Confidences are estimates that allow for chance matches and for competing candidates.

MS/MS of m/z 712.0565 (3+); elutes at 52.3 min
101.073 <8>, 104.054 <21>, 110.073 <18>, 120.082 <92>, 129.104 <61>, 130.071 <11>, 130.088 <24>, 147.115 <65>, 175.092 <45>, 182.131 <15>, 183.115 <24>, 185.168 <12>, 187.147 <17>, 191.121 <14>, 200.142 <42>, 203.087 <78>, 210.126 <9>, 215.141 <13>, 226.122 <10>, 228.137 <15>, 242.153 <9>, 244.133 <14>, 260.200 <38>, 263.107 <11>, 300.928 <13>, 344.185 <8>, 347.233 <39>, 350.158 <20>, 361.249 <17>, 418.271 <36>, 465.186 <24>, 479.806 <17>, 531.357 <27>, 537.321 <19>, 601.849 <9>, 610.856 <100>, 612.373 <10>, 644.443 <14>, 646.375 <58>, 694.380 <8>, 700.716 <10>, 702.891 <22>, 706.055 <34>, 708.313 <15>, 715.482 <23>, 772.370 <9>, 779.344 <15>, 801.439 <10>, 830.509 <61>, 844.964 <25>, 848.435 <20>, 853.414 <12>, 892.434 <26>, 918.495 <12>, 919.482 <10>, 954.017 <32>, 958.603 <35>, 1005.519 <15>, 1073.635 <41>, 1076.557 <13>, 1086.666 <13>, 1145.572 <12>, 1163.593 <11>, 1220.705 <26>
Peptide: QVAFSNTYHNATQVLVTLK
Estimated confidence: 90%
Next best: none in contention
Mods: none; Theoretical neutral mass: 2133.1219 Da; Backbone bonds with an ion: 9 of 18; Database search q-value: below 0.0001; Measured neutral mass: 2133.148 Da
Peaks accounted for: 120.082 -> F immonium, 147.115 -> y1+, 129.104 -> y1-H2O+, 200.142 -> a2+, 260.200 -> y2+, 706.055 -> prec-H2O+++, 954.017 -> y17++, 844.964 -> y15++, 130.088 -> y1-NH3+, 110.073 -> H immonium, 361.249 -> y3+, 228.137 -> b2+, 1086.666 -> y10+, 918.495 -> y16++, 612.373 -> y11++, 801.439 -> y14++, 210.126 -> b2-H2O+, 772.370 -> b14-H2O++, 101.073 -> a1+
Further peaks fit a co-eluting peptide: MAFDKDAIIASLK/2 at m/z 711.90, with 203.087 -> b2+, 347.233 -> y3+, 350.158 -> b3+, 418.271 -> y4+, 465.186 -> b4+, 531.357 -> y5+, 644.443 -> y6+, 708.313 -> b6+, 715.482 -> y7+, 779.344 -> b7+, 830.509 -> y8+, 892.434 -> b8+, 958.603 -> y9+, 1005.519 -> b9+, 1073.635 -> y10+, 1076.557 -> b10+, 1163.593 -> b11+, 1220.705 -> y11+

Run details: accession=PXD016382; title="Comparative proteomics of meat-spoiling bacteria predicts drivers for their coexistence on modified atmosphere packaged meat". Experimental condition: material: bacterial cells; medium: meat simulation medium; time: exponential growth phase. Protein digestion was performed with trypsin. Instrument and fragmentation method: Q Exactive HF-X, HCD.